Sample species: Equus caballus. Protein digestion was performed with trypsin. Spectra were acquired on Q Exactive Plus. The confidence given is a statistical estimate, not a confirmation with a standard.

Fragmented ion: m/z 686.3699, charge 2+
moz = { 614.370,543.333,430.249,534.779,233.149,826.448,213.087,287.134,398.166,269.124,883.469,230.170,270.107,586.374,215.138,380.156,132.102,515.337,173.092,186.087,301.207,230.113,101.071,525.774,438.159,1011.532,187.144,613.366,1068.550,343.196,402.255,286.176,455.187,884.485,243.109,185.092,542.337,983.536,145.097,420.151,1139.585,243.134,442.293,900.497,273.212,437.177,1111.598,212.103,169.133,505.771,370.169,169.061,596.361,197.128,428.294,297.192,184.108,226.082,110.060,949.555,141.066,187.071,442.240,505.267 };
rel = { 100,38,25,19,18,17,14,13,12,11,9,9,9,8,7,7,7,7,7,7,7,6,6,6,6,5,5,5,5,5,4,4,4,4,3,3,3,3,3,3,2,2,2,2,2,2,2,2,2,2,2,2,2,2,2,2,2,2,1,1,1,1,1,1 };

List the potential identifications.
[+229.1629]-AELAPDGQGATL (confidence 99%)

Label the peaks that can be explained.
[(101.071, "Q immonium"), (132.102, "y1+"), (145.097, "AT-CO internal"), (173.092, "AT internal"), (185.092, "PD-CO internal"), (186.087, "GQ internal"), (212.103, "GAT-H2O internal"), (213.087, "PD internal"), (215.138, "y2-H2O+"), (230.113, "GAT internal"), (230.170, "cleaved tag"), (233.149, "y2+"), (243.109, "GQG internal"), (243.134, "EL internal"), (270.107, "PDG internal"), (273.212, "a1+"), (286.176, "y3-H2O+"), (301.207, "b1+"), (343.196, "y4-H2O+"), (398.166, "PDGQ internal"), (402.255, "a2+"), (430.249, "b2+"), (455.187, "PDGQG internal"), (515.337, "a3+"), (543.333, "b3+"), (586.374, "a4+"), (596.361, "b4-H2O+"), (614.370, "b4+"), (826.448, "b6+"), (883.469, "b7+"), (983.536, "a8+"), (1011.532, "b8+"), (1068.550, "b9+"), (1111.598, "a10+"), (1139.585, "b10+")]

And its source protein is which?
BPI fold containing family A member 2 (BPIFA2, F7DU87), residues 114 to 125 (not unique: other genes encoding it, 1).